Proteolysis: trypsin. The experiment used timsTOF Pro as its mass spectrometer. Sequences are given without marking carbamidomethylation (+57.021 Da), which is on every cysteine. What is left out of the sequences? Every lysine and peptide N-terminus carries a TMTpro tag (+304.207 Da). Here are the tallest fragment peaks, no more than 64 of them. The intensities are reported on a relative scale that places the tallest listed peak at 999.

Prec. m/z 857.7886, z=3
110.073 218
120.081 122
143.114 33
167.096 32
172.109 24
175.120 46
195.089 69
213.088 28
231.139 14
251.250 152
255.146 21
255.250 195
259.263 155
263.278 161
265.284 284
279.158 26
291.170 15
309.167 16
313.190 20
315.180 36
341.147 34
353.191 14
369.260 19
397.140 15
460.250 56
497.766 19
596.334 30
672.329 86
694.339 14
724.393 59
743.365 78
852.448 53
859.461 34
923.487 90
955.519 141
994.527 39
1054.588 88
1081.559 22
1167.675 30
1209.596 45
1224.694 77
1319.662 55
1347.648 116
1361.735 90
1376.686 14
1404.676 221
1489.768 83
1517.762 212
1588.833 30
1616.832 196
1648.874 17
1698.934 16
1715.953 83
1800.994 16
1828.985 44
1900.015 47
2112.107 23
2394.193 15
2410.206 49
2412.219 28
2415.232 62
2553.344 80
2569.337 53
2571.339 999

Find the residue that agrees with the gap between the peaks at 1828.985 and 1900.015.
Observed difference: 71.030. Matching residue: alanine (A). Residue mass: 71.037.

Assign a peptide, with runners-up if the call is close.
1. SGFQQAASEHGLVVIAPDTSPR 0.99

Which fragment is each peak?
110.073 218 imm. H
120.081 122 imm. F
143.114 33 unassigned
167.096 32 unassigned
172.109 24 unassigned
175.120 46 y1
195.089 69 int(HG)
213.088 28 int(PD)
231.139 14 unassigned
251.250 152 unassigned
255.146 21 y2-17
255.250 195 unassigned
259.263 155 unassigned
263.278 161 unassigned
265.284 284 unassigned
279.158 26 unassigned
291.170 15 unassigned
309.167 16 unassigned
313.190 20 unassigned
315.180 36 unassigned
341.147 34 unassigned
353.191 14 unassigned
369.260 19 unassigned
397.140 15 unassigned
460.250 56 y4
497.766 19 unassigned
596.334 30 b3
672.329 86 y6
694.339 14 b11-17(2+)
724.393 59 b4
743.365 78 y7
852.448 53 b5
859.461 34 unassigned
923.487 90 b6
955.519 141 y9
994.527 39 b7
1054.588 88 y10
1081.559 22 b8
1167.675 30 y11
1209.596 45 unassigned
1224.694 77 y12
1319.662 55 a10
1347.648 116 b10
1361.735 90 y13
1376.686 14 a11
1404.676 221 b11
1489.768 83 a12
1517.762 212 b12
1588.833 30 a13
1616.832 196 b13
1648.874 17 y16
1698.934 16 unassigned
1715.953 83 unassigned
1800.994 16 a15
1828.985 44 b15
1900.015 47 b16
2112.107 23 b18
2394.193 15 unassigned
2410.206 49 unassigned
2412.219 28 unassigned
2415.232 62 unassigned
2553.344 80 unassigned
2569.337 53 unassigned
2571.339 999 prec

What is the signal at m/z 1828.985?
Assignment for m/z 1828.985: b15, i.e. the first 15 residues (SGFQQAASEHGLVVI), charge 1+.

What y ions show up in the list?
y1, y4, y6, y7, y9, y10, y11, y12, y13 and y16.

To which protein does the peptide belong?
S-formylglutathione hydrolase (A0A8C2MAB2), residues 75 to 96 (not unique: other genes encoding it, 2).